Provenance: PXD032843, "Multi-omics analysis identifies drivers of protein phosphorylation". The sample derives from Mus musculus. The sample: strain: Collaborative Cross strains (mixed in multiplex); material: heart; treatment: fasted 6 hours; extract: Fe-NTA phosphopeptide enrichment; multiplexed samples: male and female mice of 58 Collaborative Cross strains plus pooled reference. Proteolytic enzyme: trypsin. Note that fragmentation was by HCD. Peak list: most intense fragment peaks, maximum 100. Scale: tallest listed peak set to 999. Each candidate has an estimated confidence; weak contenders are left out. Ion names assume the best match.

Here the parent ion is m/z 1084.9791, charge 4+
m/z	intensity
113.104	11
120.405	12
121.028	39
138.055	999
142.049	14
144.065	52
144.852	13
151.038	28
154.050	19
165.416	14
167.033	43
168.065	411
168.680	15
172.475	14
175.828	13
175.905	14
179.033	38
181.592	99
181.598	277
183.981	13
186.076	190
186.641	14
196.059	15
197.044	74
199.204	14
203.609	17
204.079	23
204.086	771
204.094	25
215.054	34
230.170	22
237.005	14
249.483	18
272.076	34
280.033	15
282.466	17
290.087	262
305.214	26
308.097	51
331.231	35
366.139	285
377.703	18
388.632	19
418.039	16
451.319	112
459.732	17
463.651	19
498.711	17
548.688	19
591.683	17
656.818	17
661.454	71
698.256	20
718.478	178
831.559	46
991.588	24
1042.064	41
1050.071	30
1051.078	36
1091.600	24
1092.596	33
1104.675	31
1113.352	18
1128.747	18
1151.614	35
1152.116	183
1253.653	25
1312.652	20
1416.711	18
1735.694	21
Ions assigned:
* 451.319 = y1
* 661.454 = y3
* 331.231 = y3²⁺
* 718.478 = y4
* 831.559 = y5
* 991.588 = y6
* 1104.675 = y7
* 138.055 = ox HexNAc fragment
* 144.065 = ox HexNAc fragment
* 168.065 = ox HexNAc-2H2O
* 186.076 = ox HexNAc-H2O
* 204.086 = ox HexNAc
* 290.087 = ox NeuGc-H2O
* 308.097 = ox NeuGc
* 366.139 = ox HexHexNAc
* 1050.071 = Y0²⁺
* 1151.614 = Y1²⁺
* 305.214 = tag ion
* 1152.116 = Y1²⁺ 13C
Top candidate: (+304.21)-N(+2236.76)STLC(+57.02)DLC(+57.02)IGPLK(+304.21) with an M+1 precursor
P(correct): 90%
Alternative assignments: none close
Theoretical neutral mass: 4334.9035 Da
Share of listed intensity explained: 72%
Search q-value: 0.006
Order not fixed by the main ion series: N1-D6, P11-L12